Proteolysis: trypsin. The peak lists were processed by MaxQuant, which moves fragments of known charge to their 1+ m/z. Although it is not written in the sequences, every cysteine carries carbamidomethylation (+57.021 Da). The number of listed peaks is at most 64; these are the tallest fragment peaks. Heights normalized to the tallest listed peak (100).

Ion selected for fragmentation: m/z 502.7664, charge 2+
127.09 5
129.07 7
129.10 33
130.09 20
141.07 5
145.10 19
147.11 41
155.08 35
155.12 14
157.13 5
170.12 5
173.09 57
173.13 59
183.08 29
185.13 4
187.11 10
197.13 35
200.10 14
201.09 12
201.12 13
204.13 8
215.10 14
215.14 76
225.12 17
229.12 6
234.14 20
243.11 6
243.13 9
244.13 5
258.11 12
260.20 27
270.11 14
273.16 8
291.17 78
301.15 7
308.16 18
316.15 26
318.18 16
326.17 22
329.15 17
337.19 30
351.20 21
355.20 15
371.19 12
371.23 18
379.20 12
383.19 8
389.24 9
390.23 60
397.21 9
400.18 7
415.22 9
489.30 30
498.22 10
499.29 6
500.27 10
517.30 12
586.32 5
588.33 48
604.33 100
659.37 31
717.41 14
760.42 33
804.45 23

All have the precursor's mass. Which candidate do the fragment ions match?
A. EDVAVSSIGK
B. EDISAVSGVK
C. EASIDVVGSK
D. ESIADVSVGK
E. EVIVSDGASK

Choice C (EASIDVVGSK). Matching the b and y ions to the spectrum gives 2 for A, 3 for B, 9 for C, 5 for D and 3 for E.

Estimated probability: 99%
Fragment matches: 604.33: y6, 291.17: y3, 390.23: y4, 173.09: a2, 147.11: y1, 129.10: y1-H2O, 489.30: y5, 183.08: b2-H2O, 316.15: int(SID), 804.45: y8, 130.09: y1-NH3, 234.14: y2, 717.41: y7, 270.11: b3-H2O, 201.09: b2, 498.22: b5-H2O, 415.22: int(SIDV), 383.19: b4-H2O, 273.16: y3-H2O, 244.13: int(VGS), 586.32: y6-H2O